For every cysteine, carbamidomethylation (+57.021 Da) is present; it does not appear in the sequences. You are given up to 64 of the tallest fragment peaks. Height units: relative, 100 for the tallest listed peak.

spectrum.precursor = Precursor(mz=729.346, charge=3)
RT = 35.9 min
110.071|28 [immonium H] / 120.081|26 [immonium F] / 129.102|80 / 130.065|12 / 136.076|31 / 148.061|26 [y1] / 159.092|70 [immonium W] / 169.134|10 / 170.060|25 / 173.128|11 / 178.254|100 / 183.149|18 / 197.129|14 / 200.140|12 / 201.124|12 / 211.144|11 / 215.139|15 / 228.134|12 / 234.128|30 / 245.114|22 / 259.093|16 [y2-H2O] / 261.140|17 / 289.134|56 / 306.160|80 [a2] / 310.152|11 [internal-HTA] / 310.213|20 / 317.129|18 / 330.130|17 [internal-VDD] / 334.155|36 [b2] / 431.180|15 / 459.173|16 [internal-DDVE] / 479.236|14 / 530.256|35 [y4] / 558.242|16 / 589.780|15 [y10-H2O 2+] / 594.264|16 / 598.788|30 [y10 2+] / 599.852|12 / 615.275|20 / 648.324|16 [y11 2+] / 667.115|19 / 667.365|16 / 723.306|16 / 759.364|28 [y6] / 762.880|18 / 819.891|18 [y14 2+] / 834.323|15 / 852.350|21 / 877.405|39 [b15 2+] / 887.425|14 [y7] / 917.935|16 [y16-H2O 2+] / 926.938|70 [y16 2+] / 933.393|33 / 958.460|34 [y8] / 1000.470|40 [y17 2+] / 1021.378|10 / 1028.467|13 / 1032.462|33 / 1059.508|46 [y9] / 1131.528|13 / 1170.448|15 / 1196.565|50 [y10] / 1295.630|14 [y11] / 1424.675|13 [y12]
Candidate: WFVDDVEVHTAQTQPREE
How sure: high, 99%
Molecular formula: C96H140N26O33; Share of listed intensity explained: 49%; Bonds covered: 13 of 17; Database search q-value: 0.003; Specificity: one end was not made by the enzyme

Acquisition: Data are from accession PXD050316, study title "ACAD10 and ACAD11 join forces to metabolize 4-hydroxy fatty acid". This sample is of Homo sapiens origin. The digesting enzyme was Glu-C. Setup: Orbitrap Fusion Lumos, HCD.